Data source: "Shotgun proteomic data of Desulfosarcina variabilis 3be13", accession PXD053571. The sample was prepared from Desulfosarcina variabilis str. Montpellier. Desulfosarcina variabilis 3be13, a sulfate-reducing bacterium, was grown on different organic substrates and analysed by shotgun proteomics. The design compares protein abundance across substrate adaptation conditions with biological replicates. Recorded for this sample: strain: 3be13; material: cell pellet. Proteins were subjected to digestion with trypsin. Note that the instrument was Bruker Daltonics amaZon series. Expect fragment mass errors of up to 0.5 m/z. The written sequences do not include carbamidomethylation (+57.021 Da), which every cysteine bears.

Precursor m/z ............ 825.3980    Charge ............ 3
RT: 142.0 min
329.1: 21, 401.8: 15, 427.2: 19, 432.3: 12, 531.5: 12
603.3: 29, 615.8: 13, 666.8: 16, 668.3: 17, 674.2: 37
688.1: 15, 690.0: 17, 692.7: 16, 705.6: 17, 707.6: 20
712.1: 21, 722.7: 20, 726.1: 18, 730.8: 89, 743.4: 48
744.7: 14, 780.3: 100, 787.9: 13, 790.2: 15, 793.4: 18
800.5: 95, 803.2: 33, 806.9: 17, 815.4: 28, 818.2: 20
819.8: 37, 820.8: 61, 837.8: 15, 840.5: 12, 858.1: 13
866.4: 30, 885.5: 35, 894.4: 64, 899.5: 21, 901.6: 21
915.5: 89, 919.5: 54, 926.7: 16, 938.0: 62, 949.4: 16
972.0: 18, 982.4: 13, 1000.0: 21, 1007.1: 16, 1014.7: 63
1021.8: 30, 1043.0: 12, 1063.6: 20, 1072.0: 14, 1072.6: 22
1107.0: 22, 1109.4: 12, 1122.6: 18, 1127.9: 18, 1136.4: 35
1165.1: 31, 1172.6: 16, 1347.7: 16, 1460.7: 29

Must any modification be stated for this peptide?
The answer is no.

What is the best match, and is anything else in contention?
MAEMNEIEDGKVIVDGPDVGDLK
Conf.: 0.99

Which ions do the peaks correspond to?
y4 (432.3), y5 (531.5), y7 (743.4), y8 (800.5), y9 (915.5), y10 (1014.7), y18(2+) (949.4), y20(2+) (1072.0), y21(2+) (1136.4), b9 (1063.6), b12 (1347.7), b12(2+) (674.2), b13 (1460.7), b13(2+) (730.8), b14(2+) (780.3), b16(2+) (866.4), b19(2+) (1021.8), b11-H2O(2+) (615.8), p-H2O(3+) (819.8)

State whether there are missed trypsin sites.
1: after K11.

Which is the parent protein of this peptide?
CO-methylating acetyl-CoA synthase (DSCW_28530, A0A5K7Z165, Desulfosarcina widdelii), residues 363 to 385.

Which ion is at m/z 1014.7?
The ion at m/z 1014.7 is y10, corresponding to the last 10 residues (VDGPDVGDLK), charge 1+.